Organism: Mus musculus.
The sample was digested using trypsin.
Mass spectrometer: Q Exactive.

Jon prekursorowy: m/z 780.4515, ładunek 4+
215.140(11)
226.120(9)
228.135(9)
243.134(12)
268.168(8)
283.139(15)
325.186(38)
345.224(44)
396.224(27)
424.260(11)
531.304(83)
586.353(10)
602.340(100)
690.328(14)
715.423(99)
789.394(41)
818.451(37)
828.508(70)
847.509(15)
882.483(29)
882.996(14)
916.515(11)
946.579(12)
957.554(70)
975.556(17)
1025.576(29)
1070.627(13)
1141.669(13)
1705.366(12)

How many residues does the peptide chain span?
A total of 28 residues.

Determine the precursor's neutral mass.
Evaluating 4 × (m/z − 1.00728) gives 3117.777 Da.

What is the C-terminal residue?
The residue is arginine (R).

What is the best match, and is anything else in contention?
#1 APNLYMVPQGIRPVVQLTAIEILAWGLR - 0.99

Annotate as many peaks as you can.
y5	602.34
y6	715.42
y4	531.30
y8	957.55
y7	828.51
y3	345.22
b7	789.39
int PNL	325.19
b15^2+	818.45
b16^2+	882.48
b4	396.22
b3	283.14
b6	690.33
y9	1070.63
y10	1141.67
int IE	243.13
int LT	215.14
int NL	228.14
int PQ	226.12

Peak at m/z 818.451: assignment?
The peak at m/z 818.451 belongs to b15^2+, i.e. the first 15 residues (APNLYMVPQGIRPVV), charge 2+.

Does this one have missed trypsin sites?
Count: 0.

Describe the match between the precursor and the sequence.
Computed m/z 780.4454, giving +7.8 ppm error.